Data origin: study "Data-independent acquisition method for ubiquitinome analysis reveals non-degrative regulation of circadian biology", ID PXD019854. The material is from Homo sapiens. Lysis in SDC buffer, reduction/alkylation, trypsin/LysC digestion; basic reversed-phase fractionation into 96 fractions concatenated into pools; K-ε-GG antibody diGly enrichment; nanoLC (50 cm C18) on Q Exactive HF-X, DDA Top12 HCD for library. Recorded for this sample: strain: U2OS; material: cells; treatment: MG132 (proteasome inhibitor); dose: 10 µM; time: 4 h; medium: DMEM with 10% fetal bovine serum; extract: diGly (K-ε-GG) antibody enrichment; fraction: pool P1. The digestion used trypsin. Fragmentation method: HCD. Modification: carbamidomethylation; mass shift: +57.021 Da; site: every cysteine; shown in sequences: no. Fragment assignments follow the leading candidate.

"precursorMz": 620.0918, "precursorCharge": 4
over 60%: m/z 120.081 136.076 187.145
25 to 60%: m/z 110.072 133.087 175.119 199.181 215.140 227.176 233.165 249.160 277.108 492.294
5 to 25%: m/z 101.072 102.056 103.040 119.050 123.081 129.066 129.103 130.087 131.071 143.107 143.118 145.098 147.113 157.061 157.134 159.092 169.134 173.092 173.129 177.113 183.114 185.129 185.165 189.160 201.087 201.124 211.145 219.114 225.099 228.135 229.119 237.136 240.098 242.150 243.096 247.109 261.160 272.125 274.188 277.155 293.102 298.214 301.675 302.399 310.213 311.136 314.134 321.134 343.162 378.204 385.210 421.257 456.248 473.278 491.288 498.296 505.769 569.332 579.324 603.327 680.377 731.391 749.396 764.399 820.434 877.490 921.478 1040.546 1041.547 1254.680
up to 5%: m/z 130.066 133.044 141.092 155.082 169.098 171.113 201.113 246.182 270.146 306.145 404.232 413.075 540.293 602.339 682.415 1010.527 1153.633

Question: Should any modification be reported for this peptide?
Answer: Yes, namely a diglycine remnant of ubiquitin on K9.

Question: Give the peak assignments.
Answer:
imm. Q 101.072
imm. E 102.056
imm. F 120.081
imm. Y 136.076
y1 175.119
a2 199.181
b2 227.176
int AEA 272.125
y2 274.188
b3 298.214
int AEAA 343.162
int LYT 378.204
int LAEA 385.210
y3-17 404.232
y3 421.257
y4 492.294
b5 498.296
b6 569.332
y5-17 603.327
b7 682.415
y6-18 731.391
y6 749.396
y7 820.434
y8 921.478

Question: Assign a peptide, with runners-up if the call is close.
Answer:
1. LLAEAALQK[+114.0429]LDLYTAEQAFVR (near certain, 99%)

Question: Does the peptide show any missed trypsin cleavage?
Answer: No.